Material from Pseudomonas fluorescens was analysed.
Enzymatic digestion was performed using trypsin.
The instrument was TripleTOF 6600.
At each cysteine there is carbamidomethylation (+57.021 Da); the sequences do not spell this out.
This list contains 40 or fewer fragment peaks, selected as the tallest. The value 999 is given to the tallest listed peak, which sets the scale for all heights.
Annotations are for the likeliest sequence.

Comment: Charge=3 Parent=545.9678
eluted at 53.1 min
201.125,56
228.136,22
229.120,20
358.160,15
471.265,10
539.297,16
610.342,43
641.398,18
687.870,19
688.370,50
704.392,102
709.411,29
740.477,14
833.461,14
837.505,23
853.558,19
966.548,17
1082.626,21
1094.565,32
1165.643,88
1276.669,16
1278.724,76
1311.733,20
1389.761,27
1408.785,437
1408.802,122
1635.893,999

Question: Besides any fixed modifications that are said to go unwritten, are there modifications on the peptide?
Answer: None to report.

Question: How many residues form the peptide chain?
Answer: 14 residues long.

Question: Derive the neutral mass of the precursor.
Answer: First m/z − 1.00728, then × 3: 1634.882 Da.

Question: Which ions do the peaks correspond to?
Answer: 201.125 is a2; 229.120 is b2; 358.160 is b3; 539.297 is y9-NH3 2+; 610.342 is y5; 704.392 is y12 2+; 709.411 is y6; 837.505 is y7; 966.548 is y8; 1165.643 is y10; 1278.724 is y11; 1389.761 is y12-H2O

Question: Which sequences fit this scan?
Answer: DLELAQEKVGHQLR
Assignment confidence: 0.99

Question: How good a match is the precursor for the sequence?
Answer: Referenced to the computed m/z of 545.9653, the error is +4.6 ppm.